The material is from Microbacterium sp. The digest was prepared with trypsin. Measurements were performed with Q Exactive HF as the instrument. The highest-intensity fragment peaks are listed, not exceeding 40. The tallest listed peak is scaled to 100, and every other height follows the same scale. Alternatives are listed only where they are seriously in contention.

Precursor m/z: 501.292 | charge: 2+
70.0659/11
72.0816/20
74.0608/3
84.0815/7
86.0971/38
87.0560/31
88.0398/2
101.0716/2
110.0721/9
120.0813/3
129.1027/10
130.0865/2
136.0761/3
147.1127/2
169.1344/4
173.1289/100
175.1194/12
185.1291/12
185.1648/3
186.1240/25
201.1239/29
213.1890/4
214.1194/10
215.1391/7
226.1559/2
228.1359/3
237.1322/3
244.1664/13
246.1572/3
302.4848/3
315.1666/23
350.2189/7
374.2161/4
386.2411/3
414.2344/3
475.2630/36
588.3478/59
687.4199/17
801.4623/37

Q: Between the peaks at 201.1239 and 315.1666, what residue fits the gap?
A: Gap 114.0427: asparagine (N), residue mass 114.0429.

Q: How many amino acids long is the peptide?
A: 9 residues in total.

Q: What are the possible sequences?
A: SLNVLTQAR
ID confidence: 99%

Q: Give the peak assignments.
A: 173.1289 (a(2)), 588.3478 (y(5)), 86.0971 (immonium L/I), 801.4623 (y(7)), 475.2630 (y(4)), 87.0560 (immonium N), 201.1239 (b(2)), 186.1240 (internal NV-CO), 315.1666 (b(3)), 72.0816 (immonium V), 687.4199 (y(6)), 175.1194 (y(1)), 214.1194 (internal NV), 215.1391 (internal LT), 374.2161 (y(3)), 74.0608 (immonium T), 386.2411 (a(4)), 414.2344 (b(4)), 228.1359 (internal LN), 246.1572 (y(2)), 101.0716 (immonium Q)

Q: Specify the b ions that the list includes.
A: b2, b3 and b4.

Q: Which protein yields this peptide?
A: Lipoyl synthase (lipA, A0AAD3X4S4, Microbacterium maritypicum), residues 200 to 208.

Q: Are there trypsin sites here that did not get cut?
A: No, none.

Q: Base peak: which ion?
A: The identity of the m/z 173.1289 peak is a(2): the first 2 residues (SL), charge 1+, minus CO.